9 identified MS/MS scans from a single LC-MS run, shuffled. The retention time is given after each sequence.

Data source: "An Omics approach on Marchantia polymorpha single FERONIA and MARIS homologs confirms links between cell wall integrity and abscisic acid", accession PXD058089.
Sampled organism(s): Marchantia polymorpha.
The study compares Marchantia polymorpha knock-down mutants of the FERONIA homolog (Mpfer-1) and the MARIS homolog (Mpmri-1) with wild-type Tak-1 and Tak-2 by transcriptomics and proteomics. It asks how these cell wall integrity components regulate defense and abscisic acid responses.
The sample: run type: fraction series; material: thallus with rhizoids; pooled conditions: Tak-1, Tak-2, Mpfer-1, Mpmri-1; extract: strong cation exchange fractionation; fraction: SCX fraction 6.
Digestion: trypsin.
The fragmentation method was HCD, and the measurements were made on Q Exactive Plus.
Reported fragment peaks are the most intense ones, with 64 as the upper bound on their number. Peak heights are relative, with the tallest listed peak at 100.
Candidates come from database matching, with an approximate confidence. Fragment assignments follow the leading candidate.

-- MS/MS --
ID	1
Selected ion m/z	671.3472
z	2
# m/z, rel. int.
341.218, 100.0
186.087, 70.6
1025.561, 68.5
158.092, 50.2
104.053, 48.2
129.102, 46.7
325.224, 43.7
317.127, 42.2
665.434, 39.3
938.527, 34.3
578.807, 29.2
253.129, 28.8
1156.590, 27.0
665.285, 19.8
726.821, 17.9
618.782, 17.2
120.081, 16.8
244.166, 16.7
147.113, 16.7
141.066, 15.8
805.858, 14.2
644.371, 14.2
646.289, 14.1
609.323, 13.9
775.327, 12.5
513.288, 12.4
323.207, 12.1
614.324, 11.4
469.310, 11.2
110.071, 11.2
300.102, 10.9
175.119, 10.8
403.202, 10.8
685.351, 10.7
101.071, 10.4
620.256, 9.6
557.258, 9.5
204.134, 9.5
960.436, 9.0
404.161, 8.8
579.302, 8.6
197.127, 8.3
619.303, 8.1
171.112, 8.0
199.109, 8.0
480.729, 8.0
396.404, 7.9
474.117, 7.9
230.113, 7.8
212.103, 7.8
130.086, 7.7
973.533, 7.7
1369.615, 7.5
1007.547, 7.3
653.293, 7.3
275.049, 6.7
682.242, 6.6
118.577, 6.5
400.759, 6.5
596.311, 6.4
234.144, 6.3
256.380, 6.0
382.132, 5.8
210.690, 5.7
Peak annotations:
ion	m/z
y1 +K	147.113
y2 +P	244.166
y3 +P	341.218
y4 +K	469.310
y6 +PV	665.434
y9 +GSE	938.527
y10 +S	1025.561
y10(2+)	513.288
y11 +M	1156.590
y11(2+)	578.807
y12(2+) +A	614.324
b2 +NA	186.087
b3 +M	317.127
b4 +S	404.161
y1-18	129.102
y1-17	130.086
y3-18	323.207
y10-18	1007.547
b3-17	300.102
a2	158.092
internal-PV	197.127
internal-PVK	325.224
immonium M	104.053
Putative peptide: NAMSGSEPVKPPK
P(correct): 99%
Not ruled out: none found
Retention time: 29.4 min

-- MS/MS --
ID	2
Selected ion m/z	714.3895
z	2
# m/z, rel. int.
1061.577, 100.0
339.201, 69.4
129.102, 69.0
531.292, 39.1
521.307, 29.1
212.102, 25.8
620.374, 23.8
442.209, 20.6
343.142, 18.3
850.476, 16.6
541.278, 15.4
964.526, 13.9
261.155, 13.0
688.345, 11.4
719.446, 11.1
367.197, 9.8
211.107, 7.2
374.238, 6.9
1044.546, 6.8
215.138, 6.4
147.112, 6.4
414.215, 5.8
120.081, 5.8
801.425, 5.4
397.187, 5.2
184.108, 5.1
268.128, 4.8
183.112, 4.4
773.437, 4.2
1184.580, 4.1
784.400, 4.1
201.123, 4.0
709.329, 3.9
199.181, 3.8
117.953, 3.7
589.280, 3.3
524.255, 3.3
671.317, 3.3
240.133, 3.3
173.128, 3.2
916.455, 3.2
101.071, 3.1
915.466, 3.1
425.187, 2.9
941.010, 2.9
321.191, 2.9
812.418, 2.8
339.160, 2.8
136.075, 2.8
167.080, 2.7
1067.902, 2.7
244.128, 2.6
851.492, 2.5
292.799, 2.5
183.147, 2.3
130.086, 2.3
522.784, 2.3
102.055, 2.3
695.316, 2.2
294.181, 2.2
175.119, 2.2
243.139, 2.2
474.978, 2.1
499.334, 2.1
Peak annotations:
ion	m/z
y1 +K	147.112
y2 +N	261.155
y3 +L	374.238
y4 +F	521.307
y5 +V	620.374
y6 +V	719.446
y7 +M	850.476
y8 +N	964.526
y9 +P	1061.577
y9(2+)	531.292
b2 +(pyro)-QV	211.107
b3 +G	268.128
b4 +V	367.197
b7 +PNM	709.329
y1-18	129.102
y1-17	130.086
y2-17	244.128
y9-17	1044.546
y9-17(2+)	522.784
a2	183.112
a3	240.133
a4	339.201
internal-PN-28	184.108
internal-PN	212.102
internal-PNM	343.142
internal-VPNM	442.209
internal-PNMVV	541.278
internal-PNMVVF	688.345
immonium Q	101.071
immonium F	120.081
Putative peptide: (pyro)-QVGVPNMVVFLNK
P(correct): 99%
Not ruled out: none found
Retention time: 96.2 min

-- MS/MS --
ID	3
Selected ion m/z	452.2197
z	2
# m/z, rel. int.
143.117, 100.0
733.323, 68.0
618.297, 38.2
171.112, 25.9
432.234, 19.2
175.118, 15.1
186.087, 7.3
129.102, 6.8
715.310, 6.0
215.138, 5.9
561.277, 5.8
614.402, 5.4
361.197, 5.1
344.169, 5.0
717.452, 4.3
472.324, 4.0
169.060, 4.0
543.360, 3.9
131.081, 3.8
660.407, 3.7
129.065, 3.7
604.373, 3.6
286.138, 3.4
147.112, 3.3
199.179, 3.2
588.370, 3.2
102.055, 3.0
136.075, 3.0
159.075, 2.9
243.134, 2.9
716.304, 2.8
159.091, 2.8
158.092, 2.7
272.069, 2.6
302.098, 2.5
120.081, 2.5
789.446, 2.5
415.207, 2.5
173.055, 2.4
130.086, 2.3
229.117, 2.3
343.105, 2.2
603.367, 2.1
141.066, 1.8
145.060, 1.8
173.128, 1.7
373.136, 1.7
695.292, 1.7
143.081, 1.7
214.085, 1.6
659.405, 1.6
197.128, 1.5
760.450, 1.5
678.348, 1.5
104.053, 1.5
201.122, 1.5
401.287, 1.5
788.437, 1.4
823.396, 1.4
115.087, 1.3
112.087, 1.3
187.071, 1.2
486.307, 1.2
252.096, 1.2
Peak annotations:
ion	m/z
y1 +R	175.118
y2 +W	361.197
y3 +A	432.234
y4 +E	561.277
y5 +G	618.297
y6 +D	733.323
b2 +GL	171.112
b3 +D	286.138
y1-17	158.092
y2-17	344.169
y3-17	415.207
y6-18	715.310
y6-17	716.304
a2	143.117
internal-DG-28	145.060
internal-GE-28	159.075
internal-GE-18	169.060
internal-DG	173.055
internal-GE	187.071
internal-LD-28	201.122
internal-LD	229.117
internal-DGE	302.098
internal-DGEA	373.136
immonium E	102.055
immonium R-17	112.087
immonium W	159.091
Putative peptide: GLDGEAWR
P(correct): 99%
Not ruled out: none found
Retention time: 44.3 min

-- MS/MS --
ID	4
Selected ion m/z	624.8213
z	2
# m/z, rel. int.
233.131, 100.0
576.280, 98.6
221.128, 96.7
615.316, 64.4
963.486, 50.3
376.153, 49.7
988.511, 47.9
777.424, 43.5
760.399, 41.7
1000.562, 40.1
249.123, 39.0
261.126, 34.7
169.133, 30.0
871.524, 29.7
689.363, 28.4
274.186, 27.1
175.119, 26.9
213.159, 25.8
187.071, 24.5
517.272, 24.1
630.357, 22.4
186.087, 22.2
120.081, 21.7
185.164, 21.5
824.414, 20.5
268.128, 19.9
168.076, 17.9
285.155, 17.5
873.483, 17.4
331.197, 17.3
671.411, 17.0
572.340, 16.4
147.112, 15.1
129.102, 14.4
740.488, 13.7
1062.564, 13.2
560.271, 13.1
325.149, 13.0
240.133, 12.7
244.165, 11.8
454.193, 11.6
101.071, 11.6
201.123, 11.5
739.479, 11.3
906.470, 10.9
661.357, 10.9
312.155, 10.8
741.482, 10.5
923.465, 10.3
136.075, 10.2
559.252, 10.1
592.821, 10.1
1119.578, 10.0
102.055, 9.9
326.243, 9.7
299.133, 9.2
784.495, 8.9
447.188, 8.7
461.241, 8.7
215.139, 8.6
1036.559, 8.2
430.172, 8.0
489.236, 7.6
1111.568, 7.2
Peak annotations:
ion	m/z
y1 +K	147.112
y5	576.280
y6 +L	689.363
y7 +A	760.399
y8 +I	873.483
y9 +D	988.511
b2 +M(ox)I	261.126
b3 +D	376.153
b4 +I	489.236
b5 +A	560.271
y1-18	129.102
y5-17	559.252
b3-64	312.155
a2	233.131
a4	461.241
precursor-64(2+)	592.821
internal-PSN	299.133
internal-PSNM	430.172
Putative peptide: M(ox)IDIALPSNMK
P(correct): 99%
Not ruled out: none found
Looks chimeric with: TFESLVLQSPK/2 at m/z 624.84, with y2 244.165, b2 249.123, y3 331.197, y5 572.340, y6 671.411, y7 784.495, y8 871.524, y9 1000.562
Retention time: 76.2 min

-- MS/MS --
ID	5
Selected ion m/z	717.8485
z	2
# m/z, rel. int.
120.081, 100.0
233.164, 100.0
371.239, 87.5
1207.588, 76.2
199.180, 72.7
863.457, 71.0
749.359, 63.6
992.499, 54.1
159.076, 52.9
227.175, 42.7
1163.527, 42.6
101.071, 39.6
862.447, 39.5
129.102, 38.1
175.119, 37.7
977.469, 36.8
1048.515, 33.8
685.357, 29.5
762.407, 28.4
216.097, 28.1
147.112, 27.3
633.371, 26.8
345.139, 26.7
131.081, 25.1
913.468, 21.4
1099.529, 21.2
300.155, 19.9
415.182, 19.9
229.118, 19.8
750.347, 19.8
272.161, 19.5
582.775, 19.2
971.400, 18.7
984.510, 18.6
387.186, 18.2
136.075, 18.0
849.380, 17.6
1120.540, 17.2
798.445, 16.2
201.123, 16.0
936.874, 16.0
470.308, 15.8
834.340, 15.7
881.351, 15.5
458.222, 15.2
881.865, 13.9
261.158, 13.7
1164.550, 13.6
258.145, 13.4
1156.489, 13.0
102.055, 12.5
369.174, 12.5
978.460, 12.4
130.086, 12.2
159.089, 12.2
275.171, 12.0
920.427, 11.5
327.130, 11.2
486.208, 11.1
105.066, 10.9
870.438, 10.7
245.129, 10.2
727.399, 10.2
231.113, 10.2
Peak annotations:
ion	m/z
y1 +R	175.119
y6	749.359
y7 +L	862.447
y8 +D	977.469
y9 +A	1048.515
y10 +D	1163.527
b2 +SA	159.076
b3 +L	272.161
b4 +D	387.186
b5 +A	458.222
y6-64	685.357
y7-64	798.445
y8-64	913.468
y9-64	984.510
y10-64	1099.529
b4-18	369.174
a2	131.081
internal-ALD	300.155
internal-LDAD	415.182
immonium Q	101.071
immonium E	102.055
Putative peptide: SALDADLGEM(ox)QLR
P(correct): 99%
Not ruled out: none found
Retention time: 65.4 min

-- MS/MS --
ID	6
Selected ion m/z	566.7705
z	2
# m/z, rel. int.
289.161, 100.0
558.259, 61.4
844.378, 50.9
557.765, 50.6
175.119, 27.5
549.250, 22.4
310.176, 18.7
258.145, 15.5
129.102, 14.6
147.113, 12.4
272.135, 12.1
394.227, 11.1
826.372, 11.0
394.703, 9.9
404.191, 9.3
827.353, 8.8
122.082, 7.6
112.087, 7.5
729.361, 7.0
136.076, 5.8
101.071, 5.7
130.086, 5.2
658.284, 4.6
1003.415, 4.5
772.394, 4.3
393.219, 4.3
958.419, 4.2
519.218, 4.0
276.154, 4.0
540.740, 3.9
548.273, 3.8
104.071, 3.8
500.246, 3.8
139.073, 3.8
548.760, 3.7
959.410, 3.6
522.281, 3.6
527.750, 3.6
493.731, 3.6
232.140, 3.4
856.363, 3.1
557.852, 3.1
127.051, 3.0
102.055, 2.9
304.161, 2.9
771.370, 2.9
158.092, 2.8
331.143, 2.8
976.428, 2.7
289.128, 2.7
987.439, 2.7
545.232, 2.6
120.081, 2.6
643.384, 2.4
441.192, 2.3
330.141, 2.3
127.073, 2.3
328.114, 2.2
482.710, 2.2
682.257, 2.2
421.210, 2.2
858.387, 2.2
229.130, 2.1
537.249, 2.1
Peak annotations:
ion	m/z
y1 +R	175.119
y2 +N	289.161
y3 +D	404.191
y4 +D	519.218
y6(2+) +IR	394.703
b6	729.361
b7 +D	844.378
b8 +N	958.419
y1-17	158.092
y2-17	272.135
y5-17	658.284
y6-17	771.370
y8-17	987.439
y8-18(2+)	493.731
b3-17	328.114
b4-17	441.192
b7-18	826.372
b7-17	827.353
a1	101.071
precursor-18(2+)	557.765
precursor-17(2+)	558.259
internal-IRDD	500.246
immonium E	102.055
immonium R-17	112.087
Putative peptide: QSEIRDDNR
P(correct): 99%
Not ruled out: none found
Retention time: 6.2 min

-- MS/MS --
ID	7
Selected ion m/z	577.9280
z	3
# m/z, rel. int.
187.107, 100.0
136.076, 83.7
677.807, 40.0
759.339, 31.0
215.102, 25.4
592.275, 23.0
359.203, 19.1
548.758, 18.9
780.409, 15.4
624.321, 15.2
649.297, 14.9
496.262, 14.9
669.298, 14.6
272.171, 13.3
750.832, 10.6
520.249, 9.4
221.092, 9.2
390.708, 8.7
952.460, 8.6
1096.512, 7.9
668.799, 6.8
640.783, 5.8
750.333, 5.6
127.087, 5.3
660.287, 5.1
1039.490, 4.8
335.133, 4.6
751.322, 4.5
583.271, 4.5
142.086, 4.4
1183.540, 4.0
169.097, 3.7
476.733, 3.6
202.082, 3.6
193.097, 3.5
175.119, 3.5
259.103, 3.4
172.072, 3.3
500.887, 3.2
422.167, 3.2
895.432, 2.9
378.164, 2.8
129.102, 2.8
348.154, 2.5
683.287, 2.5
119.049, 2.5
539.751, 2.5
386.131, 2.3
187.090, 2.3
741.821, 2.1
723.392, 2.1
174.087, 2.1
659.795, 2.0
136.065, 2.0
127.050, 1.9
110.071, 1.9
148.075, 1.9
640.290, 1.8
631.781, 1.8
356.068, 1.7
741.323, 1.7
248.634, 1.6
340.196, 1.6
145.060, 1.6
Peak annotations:
ion	m/z
y1 +R	175.119
y2 +P	272.171
y3 +S	359.203
y4 +H	496.262
y4(2+)	248.634
y5 +Q	624.321
y6 +V	723.392
y7 +G	780.409
y7(2+)	390.708
y8 +D	895.432
y9 +G	952.460
y9(2+)	476.733
y10 +S	1039.490
y10(2+)	520.249
y11 +G	1096.512
y11(2+)	548.758
y12 +S	1183.540
y12(2+)	592.275
y13(2+) +N	649.297
y14(2+) +G	677.807
y15(2+) +Y	759.339
b2 +DV	215.102
b3 +Y	378.164
y11-18(2+)	539.751
y12-18(2+)	583.271
y13-18(2+)	640.290
y13-17(2+)	640.783
y14-18(2+)	668.799
y14-17(2+)	669.298
y15-18(2+)	750.333
y15-17(2+)	750.832
a2	187.107
internal-SG-18	127.050
internal-SG	145.060
internal-GN	172.072
internal-NS-28	174.087
internal-YG-28	193.097
internal-NS	202.082
internal-YG	221.092
internal-GNS	259.103
internal-YGN	335.133
internal-YGNS	422.167
immonium H	110.071
immonium Y	136.076
Putative peptide: DVYGNSGSGDGVQHSPR
P(correct): 99%
Not ruled out: none found
Retention time: 27.2 min

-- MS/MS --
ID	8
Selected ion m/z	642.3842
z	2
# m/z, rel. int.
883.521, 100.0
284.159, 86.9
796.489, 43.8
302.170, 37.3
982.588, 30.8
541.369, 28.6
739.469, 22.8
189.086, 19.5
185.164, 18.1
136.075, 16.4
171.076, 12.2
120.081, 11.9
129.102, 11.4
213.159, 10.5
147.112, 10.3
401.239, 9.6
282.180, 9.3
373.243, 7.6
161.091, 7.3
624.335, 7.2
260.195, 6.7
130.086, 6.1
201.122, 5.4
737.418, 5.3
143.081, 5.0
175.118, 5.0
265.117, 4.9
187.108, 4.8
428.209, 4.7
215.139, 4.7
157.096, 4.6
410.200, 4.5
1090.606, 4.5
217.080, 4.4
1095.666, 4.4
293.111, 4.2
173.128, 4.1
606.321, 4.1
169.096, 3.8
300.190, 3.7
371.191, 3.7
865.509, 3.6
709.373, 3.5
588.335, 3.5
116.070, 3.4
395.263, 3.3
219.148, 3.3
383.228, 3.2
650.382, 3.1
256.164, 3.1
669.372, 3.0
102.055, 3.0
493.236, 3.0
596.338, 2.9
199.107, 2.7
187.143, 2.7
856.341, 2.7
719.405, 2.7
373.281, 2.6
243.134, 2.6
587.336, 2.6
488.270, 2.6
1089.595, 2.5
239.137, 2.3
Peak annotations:
ion	m/z
y1 +K	147.112
y2 +L	260.195
y3 +L	373.281
y5 +PA	541.369
y7 +PT	739.469
y8 +G	796.489
y9 +S	883.521
y10 +V	982.588
y11 +L	1095.666
b2 +ST	189.086
b3 +L	302.170
b4 +V	401.239
b5 +S	488.270
y1-18	129.102
y1-17	130.086
y9-18	865.509
b2-18	171.076
b3-18	284.159
b4-18	383.228
b7-18	624.335
a2	161.091
a4	373.243
internal-PA	169.096
internal-LV-28	185.164
internal-VS	187.108
internal-TL-28	187.143
internal-PT	199.107
internal-LV	213.159
internal-TL	215.139
internal-PAL	282.180
internal-LVS	300.190
internal-PALL	395.263
Putative peptide: STLVSGPTPALLK
P(correct): 99%
Not ruled out: none found
Retention time: 74.6 min

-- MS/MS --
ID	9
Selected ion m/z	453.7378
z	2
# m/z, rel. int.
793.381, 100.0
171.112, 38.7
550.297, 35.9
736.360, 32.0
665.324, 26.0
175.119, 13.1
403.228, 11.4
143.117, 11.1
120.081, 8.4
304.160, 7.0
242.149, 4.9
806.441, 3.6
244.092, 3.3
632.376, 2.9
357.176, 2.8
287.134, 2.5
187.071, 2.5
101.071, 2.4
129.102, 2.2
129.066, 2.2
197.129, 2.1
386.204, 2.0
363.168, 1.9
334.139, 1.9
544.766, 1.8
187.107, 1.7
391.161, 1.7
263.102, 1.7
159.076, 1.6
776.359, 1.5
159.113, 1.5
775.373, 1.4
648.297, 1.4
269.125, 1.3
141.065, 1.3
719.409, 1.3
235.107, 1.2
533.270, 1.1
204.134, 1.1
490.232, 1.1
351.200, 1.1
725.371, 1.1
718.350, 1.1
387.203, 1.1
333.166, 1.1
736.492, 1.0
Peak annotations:
ion	m/z
y1 +R	175.119
y2 +E	304.160
y3 +V	403.228
y4 +F	550.297
y5 +D	665.324
y5(2+)	333.166
y6 +A	736.360
y7 +G	793.381
b2 +LG	171.112
b3 +A	242.149
b4 +D	357.176
y2-17	287.134
y3-17	386.204
y4-17	533.270
y5-17	648.297
y6-18	718.350
y7-18	775.373
y7-17	776.359
a2	143.117
internal-GA-28	101.071
internal-GA	129.066
internal-AD-28	159.076
internal-AD	187.071
internal-DF-28	235.107
internal-GAD	244.092
internal-DF	263.102
internal-ADF	334.139
internal-GADF	391.161
immonium F	120.081
Putative peptide: LGADFVER
P(correct): 99%
Not ruled out: none found
Retention time: 49.8 min